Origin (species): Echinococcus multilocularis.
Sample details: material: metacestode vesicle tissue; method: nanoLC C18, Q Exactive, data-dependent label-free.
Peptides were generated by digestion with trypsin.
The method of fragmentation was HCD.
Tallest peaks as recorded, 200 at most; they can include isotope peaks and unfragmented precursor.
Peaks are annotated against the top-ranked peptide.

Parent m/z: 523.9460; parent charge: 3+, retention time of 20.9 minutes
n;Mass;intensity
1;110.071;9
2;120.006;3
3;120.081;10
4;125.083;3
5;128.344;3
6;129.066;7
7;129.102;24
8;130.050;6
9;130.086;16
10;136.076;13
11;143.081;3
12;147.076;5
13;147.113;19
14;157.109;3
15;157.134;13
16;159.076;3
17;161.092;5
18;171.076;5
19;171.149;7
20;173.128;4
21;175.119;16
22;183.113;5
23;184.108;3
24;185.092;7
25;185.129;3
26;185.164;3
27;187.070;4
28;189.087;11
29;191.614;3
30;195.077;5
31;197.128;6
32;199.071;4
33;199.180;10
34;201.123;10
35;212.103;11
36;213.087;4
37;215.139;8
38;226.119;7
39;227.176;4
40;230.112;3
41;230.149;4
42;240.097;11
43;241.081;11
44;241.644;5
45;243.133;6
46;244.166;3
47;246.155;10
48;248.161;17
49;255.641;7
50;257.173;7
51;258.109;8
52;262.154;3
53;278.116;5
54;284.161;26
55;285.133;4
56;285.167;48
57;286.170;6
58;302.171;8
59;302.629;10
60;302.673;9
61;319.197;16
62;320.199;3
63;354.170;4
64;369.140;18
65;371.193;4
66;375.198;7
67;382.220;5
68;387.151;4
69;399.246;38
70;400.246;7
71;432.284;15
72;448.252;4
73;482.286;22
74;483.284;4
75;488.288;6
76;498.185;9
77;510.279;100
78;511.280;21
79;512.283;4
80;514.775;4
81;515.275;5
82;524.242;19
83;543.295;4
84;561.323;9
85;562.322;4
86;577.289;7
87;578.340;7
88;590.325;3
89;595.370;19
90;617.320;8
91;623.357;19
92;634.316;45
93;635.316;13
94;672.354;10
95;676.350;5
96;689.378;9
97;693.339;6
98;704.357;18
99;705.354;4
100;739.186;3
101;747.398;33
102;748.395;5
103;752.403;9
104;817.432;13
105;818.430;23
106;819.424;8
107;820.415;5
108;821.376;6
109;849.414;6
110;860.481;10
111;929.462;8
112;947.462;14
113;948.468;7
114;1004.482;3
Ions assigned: 147.113 y1+, 248.161 y2+, 319.197 y3+, 432.284 y4+, 561.323 y5+, 689.378 y6+, 818.430 y7+, 947.462 y8+, 285.167 b3+, 382.220 b4+, 191.614 b4++, 510.279 b5+, 255.641 b5++, 623.357 b6+, 752.403 b7+, 129.102 y1-H2O+, 130.086 y1-NH3+, 230.149 y2-H2O+, 302.171 y3-NH3+, 672.354 y6-NH3+, 929.462 y8-H2O+, 617.320 b11-H2O++, 257.173 a3+, 482.286 a5+, 595.370 a6+, 226.119 int(GAP), 369.140 int(EEQ-H2O), 371.193 int(QIE), 387.151 int(EEQ), 286.170 b3+ isotope, 320.199 y3+ isotope, 511.280 b5+ isotope, 512.283 b5+ 2nd isotope, 562.322 y5+ isotope, 948.468 y8+ isotope
Candidates: {"RGAPQIEEQELATK": "firm, 99%"}
Modifications: none | Precursor mass error: +0.2 ppm | Matched intensity: 45% | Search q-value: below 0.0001 | Protein: PUR alpha protein (EmuJ_000780600, A0A068YD29) | Residues: 9-22 | Measured neutral mass: 1568.816 Da
Probable second peptide in the scan: STIIGESVSR, 2+, precursor 524.79. Ions: 175.119 y1+, 189.087 b2+, 448.252 y4+, 634.316 y6+, 747.398 y7+, 860.481 y8+